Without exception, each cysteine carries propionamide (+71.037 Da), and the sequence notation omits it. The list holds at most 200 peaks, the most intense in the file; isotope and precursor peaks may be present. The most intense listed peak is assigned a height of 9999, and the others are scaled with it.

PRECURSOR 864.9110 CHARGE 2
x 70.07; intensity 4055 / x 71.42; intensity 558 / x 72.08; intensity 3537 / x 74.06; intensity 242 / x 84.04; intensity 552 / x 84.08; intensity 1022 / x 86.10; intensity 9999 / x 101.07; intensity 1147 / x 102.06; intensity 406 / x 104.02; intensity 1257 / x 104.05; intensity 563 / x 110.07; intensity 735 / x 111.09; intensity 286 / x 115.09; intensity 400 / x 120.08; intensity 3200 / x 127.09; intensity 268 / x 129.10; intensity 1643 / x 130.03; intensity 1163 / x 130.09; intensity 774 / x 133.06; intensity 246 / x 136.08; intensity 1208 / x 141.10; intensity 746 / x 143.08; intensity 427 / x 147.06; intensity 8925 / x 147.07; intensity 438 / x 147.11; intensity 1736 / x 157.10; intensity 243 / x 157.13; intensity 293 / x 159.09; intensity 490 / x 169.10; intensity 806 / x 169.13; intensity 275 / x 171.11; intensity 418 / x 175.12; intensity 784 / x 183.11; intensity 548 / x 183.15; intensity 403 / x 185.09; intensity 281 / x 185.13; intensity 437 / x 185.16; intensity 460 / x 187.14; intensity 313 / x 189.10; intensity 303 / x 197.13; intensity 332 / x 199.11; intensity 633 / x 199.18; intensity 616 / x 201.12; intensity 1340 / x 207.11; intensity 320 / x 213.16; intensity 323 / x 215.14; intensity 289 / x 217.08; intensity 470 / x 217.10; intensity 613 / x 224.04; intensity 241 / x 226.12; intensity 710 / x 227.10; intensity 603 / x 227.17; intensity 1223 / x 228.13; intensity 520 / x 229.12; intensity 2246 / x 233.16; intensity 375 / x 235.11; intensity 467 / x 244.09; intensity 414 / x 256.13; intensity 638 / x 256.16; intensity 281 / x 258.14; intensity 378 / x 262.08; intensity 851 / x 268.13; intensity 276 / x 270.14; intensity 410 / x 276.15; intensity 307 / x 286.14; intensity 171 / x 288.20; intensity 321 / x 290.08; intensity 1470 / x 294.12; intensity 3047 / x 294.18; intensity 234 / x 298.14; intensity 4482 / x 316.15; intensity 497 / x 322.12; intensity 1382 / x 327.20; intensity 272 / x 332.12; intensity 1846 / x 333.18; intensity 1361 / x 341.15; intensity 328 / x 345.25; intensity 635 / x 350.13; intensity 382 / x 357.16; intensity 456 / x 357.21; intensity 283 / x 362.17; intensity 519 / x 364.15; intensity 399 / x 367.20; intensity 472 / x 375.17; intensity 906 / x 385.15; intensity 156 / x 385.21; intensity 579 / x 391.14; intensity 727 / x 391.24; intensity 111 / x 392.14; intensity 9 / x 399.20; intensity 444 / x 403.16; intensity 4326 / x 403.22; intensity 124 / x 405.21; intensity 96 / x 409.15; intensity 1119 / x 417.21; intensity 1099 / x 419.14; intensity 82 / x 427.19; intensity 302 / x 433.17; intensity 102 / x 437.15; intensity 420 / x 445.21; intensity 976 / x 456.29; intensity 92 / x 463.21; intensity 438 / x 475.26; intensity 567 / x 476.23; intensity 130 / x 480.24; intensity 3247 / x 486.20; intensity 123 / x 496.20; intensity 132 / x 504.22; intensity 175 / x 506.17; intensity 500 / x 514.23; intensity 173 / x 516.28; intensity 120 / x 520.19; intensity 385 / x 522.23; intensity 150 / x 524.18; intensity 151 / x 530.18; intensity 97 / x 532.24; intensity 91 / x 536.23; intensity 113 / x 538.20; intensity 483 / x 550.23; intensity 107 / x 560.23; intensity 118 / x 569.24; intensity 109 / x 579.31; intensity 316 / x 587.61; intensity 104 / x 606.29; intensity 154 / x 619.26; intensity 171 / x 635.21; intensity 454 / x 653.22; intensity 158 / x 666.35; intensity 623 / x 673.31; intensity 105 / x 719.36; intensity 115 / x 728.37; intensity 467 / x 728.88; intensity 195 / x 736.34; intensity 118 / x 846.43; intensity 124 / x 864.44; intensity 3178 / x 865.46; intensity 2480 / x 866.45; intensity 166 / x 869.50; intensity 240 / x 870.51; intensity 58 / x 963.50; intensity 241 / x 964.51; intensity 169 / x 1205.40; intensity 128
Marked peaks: 147.11 (y1) | 276.15 (y2) | 333.18 (y3) | 480.24 (y4) | 579.31 (y5) | 666.35 (y6) | 229.12 (b2) | 403.16 (b3) | 550.23 (b4) | 129.10 (y1-H2O) | 130.09 (y1-NH3) | 258.14 (y2-H2O) | 316.15 (y3-NH3) | 463.21 (y4-NH3) | 846.43 (y8-H2O) | 385.15 (b3-H2O) | 619.26 (b5-H2O) | 201.12 (a2) | 375.17 (a3) | 522.23 (a4) | 268.13 (internal-PTS-H2O) | 286.14 (internal-PTS) | 364.15 (internal-FSE) | 385.21 (internal-VPTS) | 391.14 (internal-CFS-H2O) | 409.15 (internal-CFS) | 437.15 (internal-DCF) | 524.18 (internal-DCFS) | 538.20 (internal-CFSE) | 70.07 (Imm-P) | 72.08 (Imm-V) | 74.06 (Imm-T) | 84.04 (Imm-E-H2O) | 84.08 (Imm-K-NH3) | 86.10 (Imm-L/I) | 102.06 (Imm-E) | 120.08 (Imm-F)
Top candidate: IDCFSEVPTSVFGEK [99%]
Mods: only the fixed ones | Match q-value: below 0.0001 | Protein match: Nucleolar protein 56 (NOP56, O00567) | Residues: 382-396

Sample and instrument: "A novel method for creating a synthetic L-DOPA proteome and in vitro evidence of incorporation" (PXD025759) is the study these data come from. Origin (species): Homo sapiens. Sample conditions: strain: SH-SY5Y; material: cell lysate tryptic digest (pooled, untreated cells); treatment: none (unconverted control digest); dose: none. Peptides were generated by digestion with trypsin. Instrument for these spectra: Q Exactive.